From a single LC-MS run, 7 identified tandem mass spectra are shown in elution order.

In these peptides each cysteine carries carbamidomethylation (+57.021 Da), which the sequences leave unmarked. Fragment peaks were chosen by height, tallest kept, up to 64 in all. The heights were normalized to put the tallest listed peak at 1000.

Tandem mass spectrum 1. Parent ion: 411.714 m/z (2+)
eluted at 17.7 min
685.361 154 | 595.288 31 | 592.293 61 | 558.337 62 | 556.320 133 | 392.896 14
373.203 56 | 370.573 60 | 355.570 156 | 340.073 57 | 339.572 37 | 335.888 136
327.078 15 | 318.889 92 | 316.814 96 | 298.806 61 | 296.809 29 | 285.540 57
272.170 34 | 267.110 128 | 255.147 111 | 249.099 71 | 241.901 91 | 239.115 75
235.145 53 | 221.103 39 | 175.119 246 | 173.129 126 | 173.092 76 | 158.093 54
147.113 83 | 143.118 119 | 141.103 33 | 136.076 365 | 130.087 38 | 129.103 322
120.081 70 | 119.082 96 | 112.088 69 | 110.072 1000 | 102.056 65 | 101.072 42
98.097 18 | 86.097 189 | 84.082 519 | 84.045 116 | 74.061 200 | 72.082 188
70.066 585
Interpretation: HENAVPR
Match probability: 90%
Explained peaks:
685.361 154 <y6> | 595.288 31 <n/a> | 592.293 61 <n/a> | 558.337 62 <n/a> | 556.320 133 <y5> | 392.896 14 <n/a>
373.203 56 <n/a> | 370.573 60 <n/a> | 355.570 156 <n/a> | 340.073 57 <n/a> | 339.572 37 <n/a> | 335.888 136 <n/a>
327.078 15 <n/a> | 318.889 92 <n/a> | 316.814 96 <n/a> | 298.806 61 <n/a> | 296.809 29 <n/a> | 285.540 57 <n/a>
272.170 34 <y2> | 267.110 128 <b2> | 255.147 111 <y2-NH3> | 249.099 71 <b2-H2O> | 241.901 91 <n/a> | 239.115 75 <a2>
235.145 53 <n/a> | 221.103 39 <n/a> | 175.119 246 <y1> | 173.129 126 <n/a> | 173.092 76 <n/a> | 158.093 54 <y1-NH3>
147.113 83 <n/a> | 143.118 119 <n/a> | 141.103 33 <n/a> | 136.076 365 <n/a> | 130.087 38 <n/a> | 129.103 322 <n/a>
120.081 70 <n/a> | 119.082 96 <n/a> | 112.088 69 <R-NH3 immonium> | 110.072 1000 <H immonium> | 102.056 65 <E immonium> | 101.072 42 <n/a>
98.097 18 <n/a> | 86.097 189 <n/a> | 84.082 519 <n/a> | 84.045 116 <E-H2O immonium> | 74.061 200 <n/a> | 72.082 188 <V immonium>
70.066 585 <P immonium>

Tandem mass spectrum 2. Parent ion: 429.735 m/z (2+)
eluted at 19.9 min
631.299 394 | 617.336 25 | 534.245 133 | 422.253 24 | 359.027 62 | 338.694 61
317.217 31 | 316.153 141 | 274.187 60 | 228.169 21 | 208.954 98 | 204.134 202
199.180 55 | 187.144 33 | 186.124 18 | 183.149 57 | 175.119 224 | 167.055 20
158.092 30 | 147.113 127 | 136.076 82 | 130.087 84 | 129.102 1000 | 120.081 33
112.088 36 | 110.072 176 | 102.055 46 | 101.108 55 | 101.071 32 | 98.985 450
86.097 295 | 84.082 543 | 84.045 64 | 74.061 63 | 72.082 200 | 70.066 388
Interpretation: KVPGGNMR
Match probability: 90%
Explained peaks:
631.299 394 <y6> | 617.336 25 <n/a> | 534.245 133 <y5> | 422.253 24 <n/a> | 359.027 62 <n/a> | 338.694 61 <n/a>
317.217 31 <n/a> | 316.153 141 <y6++> | 274.187 60 <n/a> | 228.169 21 <b2> | 208.954 98 <n/a> | 204.134 202 <n/a>
199.180 55 <n/a> | 187.144 33 <n/a> | 186.124 18 <n/a> | 183.149 57 <n/a> | 175.119 224 <y1> | 167.055 20 <n/a>
158.092 30 <y1-NH3> | 147.113 127 <n/a> | 136.076 82 <n/a> | 130.087 84 <n/a> | 129.102 1000 <n/a> | 120.081 33 <n/a>
112.088 36 <R-NH3 immonium> | 110.072 176 <n/a> | 102.055 46 <n/a> | 101.108 55 <a1> | 101.071 32 <n/a> | 98.985 450 <n/a>
86.097 295 <n/a> | 84.082 543 <K-NH3 immonium> | 84.045 64 <n/a> | 74.061 63 <n/a> | 72.082 200 <V immonium> | 70.066 388 <P immonium>

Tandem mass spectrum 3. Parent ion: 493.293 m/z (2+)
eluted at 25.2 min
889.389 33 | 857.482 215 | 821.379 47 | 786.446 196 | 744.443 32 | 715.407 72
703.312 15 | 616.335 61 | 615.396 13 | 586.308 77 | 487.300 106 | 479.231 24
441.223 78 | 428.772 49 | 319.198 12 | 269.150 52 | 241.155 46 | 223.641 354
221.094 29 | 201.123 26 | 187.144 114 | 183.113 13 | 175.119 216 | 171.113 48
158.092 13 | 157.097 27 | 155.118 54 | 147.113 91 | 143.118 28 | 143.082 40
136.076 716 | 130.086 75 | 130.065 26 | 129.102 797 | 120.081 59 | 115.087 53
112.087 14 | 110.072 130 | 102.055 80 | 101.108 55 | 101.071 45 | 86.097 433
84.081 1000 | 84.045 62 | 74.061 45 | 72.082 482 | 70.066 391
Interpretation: KAAVEAQLR
Match probability: 99%
Explained peaks:
889.389 33 <n/a> | 857.482 215 <y8> | 821.379 47 <n/a> | 786.446 196 <y7> | 744.443 32 <n/a> | 715.407 72 <y6>
703.312 15 <n/a> | 616.335 61 <y5> | 615.396 13 <n/a> | 586.308 77 <n/a> | 487.300 106 <y4> | 479.231 24 <n/a>
441.223 78 <n/a> | 428.772 49 <n/a> | 319.198 12 <n/a> | 269.150 52 <n/a> | 241.155 46 <n/a> | 223.641 354 <n/a>
221.094 29 <n/a> | 201.123 26 <n/a> | 187.144 114 <n/a> | 183.113 13 <b2-NH3> | 175.119 216 <y1> | 171.113 48 <n/a>
158.092 13 <y1-NH3> | 157.097 27 <n/a> | 155.118 54 <n/a> | 147.113 91 <n/a> | 143.118 28 <n/a> | 143.082 40 <n/a>
136.076 716 <n/a> | 130.086 75 <n/a> | 130.065 26 <n/a> | 129.102 797 <n/a> | 120.081 59 <n/a> | 115.087 53 <n/a>
112.087 14 <R-NH3 immonium> | 110.072 130 <n/a> | 102.055 80 <E immonium> | 101.108 55 <a1> | 101.071 45 <Q immonium> | 86.097 433 <L/I immonium>
84.081 1000 <K-NH3 immonium> | 84.045 62 <E-H2O immonium> | 74.061 45 <n/a> | 72.082 482 <V immonium> | 70.066 391 <n/a>

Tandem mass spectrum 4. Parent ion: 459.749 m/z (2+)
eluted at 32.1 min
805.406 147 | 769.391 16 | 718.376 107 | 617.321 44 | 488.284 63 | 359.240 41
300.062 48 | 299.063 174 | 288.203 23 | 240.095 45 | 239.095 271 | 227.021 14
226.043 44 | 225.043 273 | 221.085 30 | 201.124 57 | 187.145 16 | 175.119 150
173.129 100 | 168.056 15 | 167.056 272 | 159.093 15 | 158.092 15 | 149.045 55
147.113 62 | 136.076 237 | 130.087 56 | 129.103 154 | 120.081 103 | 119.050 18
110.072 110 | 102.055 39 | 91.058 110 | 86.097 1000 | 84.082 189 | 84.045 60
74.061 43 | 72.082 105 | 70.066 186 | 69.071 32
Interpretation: LSTEEAIR
Match probability: 99%
Explained peaks:
805.406 147 <y7> | 769.391 16 <n/a> | 718.376 107 <y6> | 617.321 44 <y5> | 488.284 63 <y4> | 359.240 41 <y3>
300.062 48 <n/a> | 299.063 174 <n/a> | 288.203 23 <y2> | 240.095 45 <n/a> | 239.095 271 <n/a> | 227.021 14 <n/a>
226.043 44 <n/a> | 225.043 273 <n/a> | 221.085 30 <n/a> | 201.124 57 <b2> | 187.145 16 <n/a> | 175.119 150 <y1>
173.129 100 <a2> | 168.056 15 <n/a> | 167.056 272 <n/a> | 159.093 15 <n/a> | 158.092 15 <y1-NH3> | 149.045 55 <n/a>
147.113 62 <n/a> | 136.076 237 <n/a> | 130.087 56 <n/a> | 129.103 154 <n/a> | 120.081 103 <n/a> | 119.050 18 <n/a>
110.072 110 <n/a> | 102.055 39 <E immonium> | 91.058 110 <n/a> | 86.097 1000 <L/I immonium> | 84.082 189 <n/a> | 84.045 60 <E-H2O immonium>
74.061 43 <T immonium> | 72.082 105 <n/a> | 70.066 186 <n/a> | 69.071 32 <n/a>

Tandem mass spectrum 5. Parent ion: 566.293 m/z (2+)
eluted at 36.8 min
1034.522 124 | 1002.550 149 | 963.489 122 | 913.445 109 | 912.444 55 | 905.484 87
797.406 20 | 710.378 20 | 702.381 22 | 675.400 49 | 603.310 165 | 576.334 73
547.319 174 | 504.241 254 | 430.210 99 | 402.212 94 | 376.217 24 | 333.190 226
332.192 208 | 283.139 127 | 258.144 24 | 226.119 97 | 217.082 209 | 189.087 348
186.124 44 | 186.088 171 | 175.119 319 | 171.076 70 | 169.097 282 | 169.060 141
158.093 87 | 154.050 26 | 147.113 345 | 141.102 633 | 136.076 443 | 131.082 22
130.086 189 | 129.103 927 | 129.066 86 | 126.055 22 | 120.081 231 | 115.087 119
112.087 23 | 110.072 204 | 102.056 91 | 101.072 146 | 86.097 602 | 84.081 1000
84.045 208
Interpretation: PAGGFVVGDGQK
Match probability: 99%
Explained peaks:
1034.522 124 <y11> | 1002.550 149 <n/a> | 963.489 122 <y10> | 913.445 109 <n/a> | 912.444 55 <n/a> | 905.484 87 <n/a>
797.406 20 <n/a> | 710.378 20 <n/a> | 702.381 22 <y7> | 675.400 49 <n/a> | 603.310 165 <y6> | 576.334 73 <n/a>
547.319 174 <n/a> | 504.241 254 <y5> | 430.210 99 <b5> | 402.212 94 <a5> | 376.217 24 <n/a> | 333.190 226 <n/a>
332.192 208 <y3> | 283.139 127 <b4> | 258.144 24 <y2-NH3> | 226.119 97 <b3> | 217.082 209 <n/a> | 189.087 348 <n/a>
186.124 44 <n/a> | 186.088 171 <int AGG> | 175.119 319 <n/a> | 171.076 70 <n/a> | 169.097 282 <b2> | 169.060 141 <n/a>
158.093 87 <n/a> | 154.050 26 <n/a> | 147.113 345 <y1> | 141.102 633 <a2> | 136.076 443 <n/a> | 131.082 22 <n/a>
130.086 189 <y1-NH3> | 129.103 927 <y1-H2O> | 129.066 86 <n/a> | 126.055 22 <n/a> | 120.081 231 <F immonium> | 115.087 119 <n/a>
112.087 23 <n/a> | 110.072 204 <n/a> | 102.056 91 <n/a> | 101.072 146 <Q immonium> | 86.097 602 <n/a> | 84.081 1000 <K-NH3 immonium>
84.045 208 <Q-NH3 immonium>

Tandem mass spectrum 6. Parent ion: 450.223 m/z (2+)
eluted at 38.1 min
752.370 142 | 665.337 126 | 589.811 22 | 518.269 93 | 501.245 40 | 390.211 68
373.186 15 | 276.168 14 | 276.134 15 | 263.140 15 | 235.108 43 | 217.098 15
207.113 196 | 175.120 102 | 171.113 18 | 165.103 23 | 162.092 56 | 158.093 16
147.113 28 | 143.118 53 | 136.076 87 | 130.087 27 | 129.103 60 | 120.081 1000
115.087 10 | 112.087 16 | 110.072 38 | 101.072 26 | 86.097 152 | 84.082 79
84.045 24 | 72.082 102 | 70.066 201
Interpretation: FSFQNTR
Match probability: 99%
Explained peaks:
752.370 142 <y6> | 665.337 126 <y5> | 589.811 22 <n/a> | 518.269 93 <y4> | 501.245 40 <y4-NH3> | 390.211 68 <y3>
373.186 15 <y3-NH3> | 276.168 14 <y2> | 276.134 15 <int FQ> | 263.140 15 <n/a> | 235.108 43 <b2> | 217.098 15 <b2-H2O>
207.113 196 <a2> | 175.120 102 <y1> | 171.113 18 <n/a> | 165.103 23 <n/a> | 162.092 56 <n/a> | 158.093 16 <y1-NH3>
147.113 28 <n/a> | 143.118 53 <n/a> | 136.076 87 <n/a> | 130.087 27 <n/a> | 129.103 60 <n/a> | 120.081 1000 <F immonium>
115.087 10 <n/a> | 112.087 16 <R-NH3 immonium> | 110.072 38 <n/a> | 101.072 26 <Q immonium> | 86.097 152 <n/a> | 84.082 79 <n/a>
84.045 24 <Q-NH3 immonium> | 72.082 102 <n/a> | 70.066 201 <n/a>

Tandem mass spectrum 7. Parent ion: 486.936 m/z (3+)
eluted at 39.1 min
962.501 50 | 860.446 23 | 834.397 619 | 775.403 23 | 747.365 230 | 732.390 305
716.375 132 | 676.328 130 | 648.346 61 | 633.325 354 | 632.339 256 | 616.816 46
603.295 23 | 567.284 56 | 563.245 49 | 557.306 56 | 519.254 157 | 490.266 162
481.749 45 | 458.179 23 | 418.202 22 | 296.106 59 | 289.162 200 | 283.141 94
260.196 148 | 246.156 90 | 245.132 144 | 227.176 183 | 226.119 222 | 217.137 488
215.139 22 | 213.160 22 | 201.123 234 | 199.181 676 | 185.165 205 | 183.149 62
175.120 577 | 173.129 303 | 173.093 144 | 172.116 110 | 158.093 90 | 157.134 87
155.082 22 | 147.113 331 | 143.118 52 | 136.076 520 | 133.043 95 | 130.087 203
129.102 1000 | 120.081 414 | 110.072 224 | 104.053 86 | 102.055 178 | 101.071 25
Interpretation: LLVGNKSDLTENR
Match probability: 99%
Explained peaks:
962.501 50 <y8> | 860.446 23 <n/a> | 834.397 619 <y7> | 775.403 23 <n/a> | 747.365 230 <y6> | 732.390 305 <n/a>
716.375 132 <n/a> | 676.328 130 <n/a> | 648.346 61 <n/a> | 633.325 354 <n/a> | 632.339 256 <y5> | 616.816 46 <y11++>
603.295 23 <n/a> | 567.284 56 <y10++> | 563.245 49 <n/a> | 557.306 56 <n/a> | 519.254 157 <y4> | 490.266 162 <n/a>
481.749 45 <y8++> | 458.179 23 <n/a> | 418.202 22 <y3> | 296.106 59 <n/a> | 289.162 200 <y2> | 283.141 94 <n/a>
260.196 148 <n/a> | 246.156 90 <n/a> | 245.132 144 <n/a> | 227.176 183 <b2> | 226.119 222 <n/a> | 217.137 488 <n/a>
215.139 22 <n/a> | 213.160 22 <n/a> | 201.123 234 <n/a> | 199.181 676 <a2> | 185.165 205 <n/a> | 183.149 62 <n/a>
175.120 577 <y1> | 173.129 303 <n/a> | 173.093 144 <n/a> | 172.116 110 <n/a> | 158.093 90 <y1-NH3> | 157.134 87 <n/a>
155.082 22 <n/a> | 147.113 331 <n/a> | 143.118 52 <n/a> | 136.076 520 <n/a> | 133.043 95 <n/a> | 130.087 203 <n/a>
129.102 1000 <n/a> | 120.081 414 <n/a> | 110.072 224 <n/a> | 104.053 86 <n/a> | 102.055 178 <E immonium> | 101.071 25 <n/a>

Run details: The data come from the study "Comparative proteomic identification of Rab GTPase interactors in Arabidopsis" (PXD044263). The sample was prepared from Arabidopsis thaliana. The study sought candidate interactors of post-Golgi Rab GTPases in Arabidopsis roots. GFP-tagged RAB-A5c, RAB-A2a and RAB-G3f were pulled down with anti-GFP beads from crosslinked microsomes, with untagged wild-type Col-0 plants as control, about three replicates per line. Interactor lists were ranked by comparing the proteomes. Recorded for this sample: strain: Col-0; material: roots; treatment: naphthyl acetic acid; dose: 5 µM; time: 3 days after treatment (17 days growth); medium: 0.3x Murashige and Skoog, 1% sucrose, liquid; extract: anti-GFP co-immunoprecipitation of crosslinked microsomes. The protease used was trypsin. Acquisition instrument: Q Exactive.